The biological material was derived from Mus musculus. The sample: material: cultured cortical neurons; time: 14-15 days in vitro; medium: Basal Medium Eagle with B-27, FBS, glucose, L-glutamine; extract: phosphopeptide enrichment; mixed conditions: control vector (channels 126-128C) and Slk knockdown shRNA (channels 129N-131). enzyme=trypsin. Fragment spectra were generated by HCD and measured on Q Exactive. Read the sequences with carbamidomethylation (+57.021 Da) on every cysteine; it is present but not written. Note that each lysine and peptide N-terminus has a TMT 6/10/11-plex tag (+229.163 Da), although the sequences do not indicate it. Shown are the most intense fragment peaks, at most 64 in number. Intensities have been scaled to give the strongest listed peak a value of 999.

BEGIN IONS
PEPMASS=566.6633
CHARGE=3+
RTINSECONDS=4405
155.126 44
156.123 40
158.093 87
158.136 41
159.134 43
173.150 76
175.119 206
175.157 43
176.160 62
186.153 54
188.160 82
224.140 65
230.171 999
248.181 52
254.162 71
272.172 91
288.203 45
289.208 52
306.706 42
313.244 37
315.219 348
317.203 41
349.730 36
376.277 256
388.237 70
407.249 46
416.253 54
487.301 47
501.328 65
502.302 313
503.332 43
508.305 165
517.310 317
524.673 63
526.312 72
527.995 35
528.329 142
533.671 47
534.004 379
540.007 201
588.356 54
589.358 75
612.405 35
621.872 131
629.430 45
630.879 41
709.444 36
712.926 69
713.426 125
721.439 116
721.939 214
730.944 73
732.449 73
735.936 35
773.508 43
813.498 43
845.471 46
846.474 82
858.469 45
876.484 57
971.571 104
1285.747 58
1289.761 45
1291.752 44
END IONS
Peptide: WKES[Phospho]PRK - 95%
Elemental formula: C66[13C]12H128N16[15N]3O20P | Theoretical neutral mass: 1696.9634 Da | Precursor error: +2.7 ppm | Share of listed intensity explained: 35% | From protein: Ecotropic viral integration site 5 like (Evi5l, H3BKQ3) | Protein positions: 557-563
Matched peaks: 230.171 tag ion; 534.004 precursor-H3PO4+++; 315.219 y3++; 376.277 y1+; 971.571 b4-H3PO4+; 416.253 b1+; 629.430 y3+; 773.508 b2+; 306.706 y3-NH3++; 349.730 y4-H3PO4++; 612.405 y3-NH3+